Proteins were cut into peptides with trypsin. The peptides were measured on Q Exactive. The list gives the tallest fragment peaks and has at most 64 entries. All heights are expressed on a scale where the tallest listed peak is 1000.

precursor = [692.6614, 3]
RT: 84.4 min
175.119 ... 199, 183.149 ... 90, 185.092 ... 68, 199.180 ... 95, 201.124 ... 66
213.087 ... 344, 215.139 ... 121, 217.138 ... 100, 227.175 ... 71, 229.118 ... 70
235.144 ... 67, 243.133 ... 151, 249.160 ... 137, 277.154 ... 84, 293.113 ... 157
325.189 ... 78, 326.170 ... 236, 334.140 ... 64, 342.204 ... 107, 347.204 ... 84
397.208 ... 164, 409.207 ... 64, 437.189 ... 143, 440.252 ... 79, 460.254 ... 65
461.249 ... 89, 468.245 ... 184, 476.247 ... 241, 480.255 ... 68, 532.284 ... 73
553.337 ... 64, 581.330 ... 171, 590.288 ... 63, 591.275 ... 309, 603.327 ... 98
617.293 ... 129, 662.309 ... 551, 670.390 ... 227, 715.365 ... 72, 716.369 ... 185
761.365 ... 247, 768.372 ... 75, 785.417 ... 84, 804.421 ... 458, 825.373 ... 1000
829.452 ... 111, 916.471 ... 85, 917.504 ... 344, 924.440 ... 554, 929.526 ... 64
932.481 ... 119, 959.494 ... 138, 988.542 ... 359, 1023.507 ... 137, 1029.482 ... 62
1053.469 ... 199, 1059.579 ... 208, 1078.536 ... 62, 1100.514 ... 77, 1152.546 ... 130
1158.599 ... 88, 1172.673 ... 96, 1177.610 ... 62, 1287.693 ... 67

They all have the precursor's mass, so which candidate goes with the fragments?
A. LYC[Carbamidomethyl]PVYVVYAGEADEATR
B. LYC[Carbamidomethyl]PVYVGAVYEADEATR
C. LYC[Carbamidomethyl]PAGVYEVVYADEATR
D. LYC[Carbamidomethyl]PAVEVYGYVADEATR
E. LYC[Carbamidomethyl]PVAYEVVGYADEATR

C, i.e. LYC[Carbamidomethyl]PAGVYEVVYADEATR. b and y ions matched: 7 for A, 9 for B, 12 for C, 10 for D and 8 for E.

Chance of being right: 0.99
Fragment matches: 175.119 [y1], 249.160 [a2], 277.154 [b2], 325.189 [int. PAGV], 347.204 [y3], 437.189 [b3], 476.247 [y4], 591.275 [y5], 617.293 [int. PAGVYE], 761.365 [b7], 825.373 [y7], 924.440 [b8], 1023.507 [y9], 1053.469 [b9], 1152.546 [b10]